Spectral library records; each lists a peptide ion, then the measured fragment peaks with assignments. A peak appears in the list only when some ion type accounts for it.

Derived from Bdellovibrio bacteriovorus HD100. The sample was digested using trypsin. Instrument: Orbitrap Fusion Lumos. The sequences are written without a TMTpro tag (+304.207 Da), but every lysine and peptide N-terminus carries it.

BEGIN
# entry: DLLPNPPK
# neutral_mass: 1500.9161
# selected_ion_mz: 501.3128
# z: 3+
# mass/charge, Rel. Int., Annotation
212.102, 22, int(PN)
274.689, 31, y2++
305.213, 8, whole tag
323.216, 65, y3++
420.241, 46, b1
451.319, 52, y1
505.330, 9, a2
533.324, 73, b2
548.372, 91, y2
618.414, 17, a3
627.413, 3, y3-H2O
628.402, 3, b3-H2O
645.424, 40, y3
646.408, 100, b3
759.463, 2, y4
829.506, 4, a5
857.502, 15, b5
END
Confidence: almost certain, 99%

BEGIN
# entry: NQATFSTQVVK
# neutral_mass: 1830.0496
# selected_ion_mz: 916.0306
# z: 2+
# mass/charge, Rel. Int., Annotation
305.212, 19, whole tag
419.257, 30, b1
451.318, 100, y1
519.320, 20, a2
547.315, 28, b2
550.386, 50, y2
618.351, 40, b3
649.458, 27, y3
719.402, 38, b4
866.467, 40, b5
878.558, 22, y5
907.024, 27, precursor-H2O++
953.501, 36, b6
965.591, 28, y6
1054.548, 22, b7
1112.668, 15, y7
1182.607, 43, b8
1213.713, 37, y8
1281.678, 42, b9
1380.755, 30, b10
END
Confidence: almost certain, 99%

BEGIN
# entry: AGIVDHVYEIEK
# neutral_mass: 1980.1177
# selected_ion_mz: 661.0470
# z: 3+
# mass/charge, Rel. Int., Annotation
110.071, 41, imm. H
225.098, 5, int(DH-CO)
253.092, 3, int(DH)
305.213, 5, whole tag
352.160, 3, int(VDH)
376.250, 4, b1
433.272, 6, b2
449.259, 85, b6++
451.319, 21, y1
498.793, 27, b7++
518.361, 4, a3
546.356, 19, b3
562.353, 5, y2-H2O
580.320, 5, b8++
644.846, 17, b9++
645.424, 13, b4
693.446, 21, y3
760.451, 100, b5
804.481, 3, y4-H2O
822.488, 16, y4
897.509, 7, b6
985.552, 36, y5
1084.618, 6, y6
END
Confidence: almost certain, 99%